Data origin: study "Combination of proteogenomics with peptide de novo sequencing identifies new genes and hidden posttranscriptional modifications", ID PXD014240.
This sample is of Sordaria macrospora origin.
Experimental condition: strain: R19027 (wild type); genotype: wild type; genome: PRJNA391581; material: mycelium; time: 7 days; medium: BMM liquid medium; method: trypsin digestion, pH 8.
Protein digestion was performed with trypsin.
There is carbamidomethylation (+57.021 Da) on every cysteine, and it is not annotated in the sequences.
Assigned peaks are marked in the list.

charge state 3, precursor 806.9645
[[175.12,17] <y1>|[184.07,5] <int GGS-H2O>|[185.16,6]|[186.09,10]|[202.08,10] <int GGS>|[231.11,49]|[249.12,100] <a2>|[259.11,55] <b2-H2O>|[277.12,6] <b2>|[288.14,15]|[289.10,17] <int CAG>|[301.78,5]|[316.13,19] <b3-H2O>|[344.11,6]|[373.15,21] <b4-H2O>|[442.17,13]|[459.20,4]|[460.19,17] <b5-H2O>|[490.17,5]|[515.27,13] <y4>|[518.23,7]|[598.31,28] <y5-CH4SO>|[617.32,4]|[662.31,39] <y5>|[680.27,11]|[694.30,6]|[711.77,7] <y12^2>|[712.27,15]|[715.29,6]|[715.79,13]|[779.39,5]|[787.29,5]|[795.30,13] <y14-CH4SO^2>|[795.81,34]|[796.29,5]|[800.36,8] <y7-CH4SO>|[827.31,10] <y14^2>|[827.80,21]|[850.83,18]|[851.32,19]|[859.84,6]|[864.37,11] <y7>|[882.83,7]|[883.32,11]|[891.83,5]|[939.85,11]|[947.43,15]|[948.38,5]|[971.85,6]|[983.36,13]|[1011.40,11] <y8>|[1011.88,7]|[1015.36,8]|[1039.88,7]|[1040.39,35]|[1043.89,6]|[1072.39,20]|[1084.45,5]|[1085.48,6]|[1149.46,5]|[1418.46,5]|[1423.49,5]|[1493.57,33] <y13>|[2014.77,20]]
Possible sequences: {"EFGGSCQCAGGCHM(ox)SDM(ox)GPWR": "fairly high"}
Chemical formula: C95H139N31O34S5
Calculated monoisotopic mass: 2417.8704 Da
Precursor error: +0.5 ppm
Intensity explained: 47%
Backbone bonds with an ion: 9 of 20
Protein: CRAL-TRIO domain-containing protein (SMACR_03703, A0A8S9A4I2)
Residues: 261-281
Measured neutral mass: 2417.872 Da
Residues whose order the peaks leave open: E1-F2, G3-Q7, G10-H13, S15-D16, G18-W20